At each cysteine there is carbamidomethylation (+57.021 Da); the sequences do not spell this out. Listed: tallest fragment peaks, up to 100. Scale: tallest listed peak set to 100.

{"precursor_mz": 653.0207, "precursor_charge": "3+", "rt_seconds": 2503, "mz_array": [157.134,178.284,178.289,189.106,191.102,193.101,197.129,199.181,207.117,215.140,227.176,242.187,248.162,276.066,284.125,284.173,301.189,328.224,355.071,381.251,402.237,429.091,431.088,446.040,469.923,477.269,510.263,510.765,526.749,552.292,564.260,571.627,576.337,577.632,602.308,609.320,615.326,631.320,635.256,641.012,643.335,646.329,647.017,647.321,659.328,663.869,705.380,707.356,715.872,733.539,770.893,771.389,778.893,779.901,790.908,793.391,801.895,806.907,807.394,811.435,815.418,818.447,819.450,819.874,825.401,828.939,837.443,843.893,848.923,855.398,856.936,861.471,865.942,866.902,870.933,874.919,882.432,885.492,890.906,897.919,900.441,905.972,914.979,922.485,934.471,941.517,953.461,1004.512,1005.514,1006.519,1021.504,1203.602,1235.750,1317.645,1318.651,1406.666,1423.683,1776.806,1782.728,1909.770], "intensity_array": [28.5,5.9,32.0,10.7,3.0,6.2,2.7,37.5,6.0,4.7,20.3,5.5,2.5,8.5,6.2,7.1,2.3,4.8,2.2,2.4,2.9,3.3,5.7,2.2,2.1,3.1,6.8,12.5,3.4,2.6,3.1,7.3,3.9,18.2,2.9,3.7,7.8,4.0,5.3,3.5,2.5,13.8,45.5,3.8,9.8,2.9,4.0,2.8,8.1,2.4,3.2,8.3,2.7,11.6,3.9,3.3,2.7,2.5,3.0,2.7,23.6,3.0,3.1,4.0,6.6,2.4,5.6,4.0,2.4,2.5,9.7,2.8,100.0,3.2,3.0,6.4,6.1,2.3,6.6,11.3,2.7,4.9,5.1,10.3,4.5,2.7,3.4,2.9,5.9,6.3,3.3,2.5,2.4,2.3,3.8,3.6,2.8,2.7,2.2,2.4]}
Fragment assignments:
mz,ion
284.173,y2+ +HK
631.320,y5+ +FAE
825.401,y7+ +GH
953.461,y8+ +Q
1203.602,y10+ +HL
602.308,y10++
1317.645,y11+ +N
659.328,y11++
715.872,y12++ +I
779.901,y13++ +Q
815.418,y14++ +A
865.942,y15++ +T
577.632,y15+++
922.485,y16++ +L
615.326,y16+++
227.176,b2+ +LL
328.224,b3+ +T
663.869,b12++
837.443,b15++ +FAE
905.972,b16++ +H
807.394,y7-H2O+
707.356,y12-NH3++
770.893,y13-H2O++
771.389,y13-NH3++
806.907,y14-NH3++
856.936,y15-H2O++
381.251,b4-H2O+
828.939,b15-NH3++
199.181,a2+
647.017,prec-H2O+++
197.129,internal LT-H2O
215.140,internal LT
Rank 1: LLTAQINHLQGHFAEHK, probability 0.99
Mods: none; Formula: C88H137N27O24; Calculated monoisotopic mass: 1956.0330 Da; Precursor mass error: +3.7 ppm; Matched intensity: 52%; Backbone bonds with an ion: 12 of 16; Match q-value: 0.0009; Order not shown by the fragments: H8-L9, G11-H12, F13-E15

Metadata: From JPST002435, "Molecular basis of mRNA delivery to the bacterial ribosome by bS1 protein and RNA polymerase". The biological material was derived from Escherichia coli. Experimental condition: fraction: peptide SEC fraction 10. The proteins underwent trypsin digestion. Measured on Orbitrap Fusion Lumos (HCD).